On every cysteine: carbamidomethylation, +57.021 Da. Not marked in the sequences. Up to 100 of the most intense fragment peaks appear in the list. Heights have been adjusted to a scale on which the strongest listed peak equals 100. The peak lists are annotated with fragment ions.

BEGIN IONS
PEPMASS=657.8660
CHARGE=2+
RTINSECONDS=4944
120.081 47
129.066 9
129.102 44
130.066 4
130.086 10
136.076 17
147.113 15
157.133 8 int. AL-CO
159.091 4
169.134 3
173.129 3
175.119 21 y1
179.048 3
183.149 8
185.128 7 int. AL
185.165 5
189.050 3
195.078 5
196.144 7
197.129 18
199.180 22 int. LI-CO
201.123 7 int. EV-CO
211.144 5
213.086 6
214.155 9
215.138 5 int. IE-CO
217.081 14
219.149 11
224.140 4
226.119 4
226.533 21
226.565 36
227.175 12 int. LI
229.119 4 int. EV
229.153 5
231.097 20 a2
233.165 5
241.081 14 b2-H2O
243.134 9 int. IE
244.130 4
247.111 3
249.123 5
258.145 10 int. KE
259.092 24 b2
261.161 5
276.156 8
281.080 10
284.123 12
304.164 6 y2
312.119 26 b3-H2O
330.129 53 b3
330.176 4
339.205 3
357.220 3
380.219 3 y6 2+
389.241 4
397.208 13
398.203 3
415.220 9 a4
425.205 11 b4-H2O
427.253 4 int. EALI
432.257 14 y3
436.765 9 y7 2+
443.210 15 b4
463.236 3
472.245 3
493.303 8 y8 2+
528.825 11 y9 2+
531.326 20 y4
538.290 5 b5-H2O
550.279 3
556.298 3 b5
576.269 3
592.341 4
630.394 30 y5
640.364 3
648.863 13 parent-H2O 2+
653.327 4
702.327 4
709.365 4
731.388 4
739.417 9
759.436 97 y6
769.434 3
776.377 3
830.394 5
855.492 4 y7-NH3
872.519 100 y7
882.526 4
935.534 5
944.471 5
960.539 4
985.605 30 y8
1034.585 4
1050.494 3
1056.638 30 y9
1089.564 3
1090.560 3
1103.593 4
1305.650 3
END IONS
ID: EEALIEVVKER (prob. 99%)
Formula: C57H99N15O20
Calculated mass: 1313.7191 Da
Precursor error: -1.2 ppm
Share of listed intensity explained: 57%
Cleavages seen: 9 of 10
Protein match: Uncharacterized stress-induced protein (Ferpe_1961, H9UER6)
Protein positions: 136-146

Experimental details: The sample derives from Fervidobacterium pennivorans DSM 9078. Experimental condition: strain: DSM 9078; genome: CP003260. For digestion, trypsin was used. Acquisition instrument: Orbitrap Exploris 480.